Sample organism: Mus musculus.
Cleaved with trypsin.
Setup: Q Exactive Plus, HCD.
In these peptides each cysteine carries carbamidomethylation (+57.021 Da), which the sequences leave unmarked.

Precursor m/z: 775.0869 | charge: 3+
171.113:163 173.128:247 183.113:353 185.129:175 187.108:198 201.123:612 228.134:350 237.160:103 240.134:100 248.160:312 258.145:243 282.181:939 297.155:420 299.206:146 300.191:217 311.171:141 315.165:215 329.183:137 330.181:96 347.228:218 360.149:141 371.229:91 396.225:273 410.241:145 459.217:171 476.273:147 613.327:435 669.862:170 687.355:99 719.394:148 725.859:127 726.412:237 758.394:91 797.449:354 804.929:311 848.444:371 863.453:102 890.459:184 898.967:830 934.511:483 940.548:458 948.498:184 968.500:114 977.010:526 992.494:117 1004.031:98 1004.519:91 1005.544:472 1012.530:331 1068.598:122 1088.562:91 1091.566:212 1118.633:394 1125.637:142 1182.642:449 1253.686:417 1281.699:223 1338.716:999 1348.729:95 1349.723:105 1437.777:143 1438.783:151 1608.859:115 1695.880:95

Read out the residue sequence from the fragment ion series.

The precursor sits at m/z 775.0869 with charge 3+, so the neutral mass is 2322.239 Da.

y ladder from the C-terminus, baseline water + proton = 19.018:
y2 248.160: +229.142 = a gap that fits K + T (order open)
y3 347.228: +99.068 = V
y4 476.273: +129.045 = possibly E
y5 613.327: +137.054 = H
y6 726.412: +113.085 = L/I
y7 797.449: +71.037 = A
y8 934.511: +137.062 = H
y9 1005.544: +71.033 = A
y10 1118.633: +113.089 = L/I
y11 1281.699: +163.066 = Y
y12 1338.716: +57.017 = G
y13 1437.777: +99.061 = V
y15 1608.859: +171.082 = a gap that fits G + N (order open)
y16 1695.880: +87.021 = S
Last y -> MH+ (whole peptide): 627.37 = an unresolved gap

With a proton (1.007) as the starting point, the b ladder from the N-terminus reads:
b2 201.123: +200.116 = a gap that fits L/I + S, or T + V (order open)
b3 300.191: +99.068 = V
b4 371.229: +71.038 = A

b 371.229 plus y 1695.880 differs from the neutral mass plus two protons by 257.14 = a gap that fits E + K, or R + T (order open)

Partial sequence: {200.116}VA{257.14}S{171.082}VGYLAHALH{129.045}V{229.142}. Leu and Ile weigh the same, so both are written L.

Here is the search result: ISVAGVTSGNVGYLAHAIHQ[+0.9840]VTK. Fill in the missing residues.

The gap of 200.116 is IS, calculated 200.116.
The gap of 257.14 is GVT, calculated 257.138.
The gap of 171.082 is GN, calculated 171.064.
The gap of 129.045 is Q[+0.9840], calculated 129.043.
The gap of 229.142 is TK, calculated 229.143.
The whole peptide comes to 2322.233 Da, against 2322.239 measured.

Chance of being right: 99%
Matched peaks:
VA internal: 171.113
a2: 173.128
b2-H2O: 183.113
LA internal: 185.129
SV internal: 187.108
b2: 201.123
VAG internal: 228.134
SVA-H2O internal: 240.134
y2: 248.160
SVA internal: 258.145
b3-H2O: 282.181
b3: 300.191
SVAG internal: 315.165
AGVT internal: 329.183
y3: 347.228
TSGN internal: 360.149
b4: 371.229
b5-H2O: 410.241
y4: 476.273
y5: 613.327
y12^2: 669.862
y13^2: 719.394
y6: 726.412
y7: 797.449
y15^2: 804.929
y16^2: 848.444
y17-NH3^2: 890.459
y17^2: 898.967
y8: 934.511
y18^2: 948.498
b11-NH3: 968.500
y19^2: 977.010
y9: 1005.544
y20^2: 1012.530
y10: 1118.633
y11: 1281.699
y12: 1338.716
y13: 1437.777
y13 iso1: 1438.783
y15: 1608.859
y16: 1695.880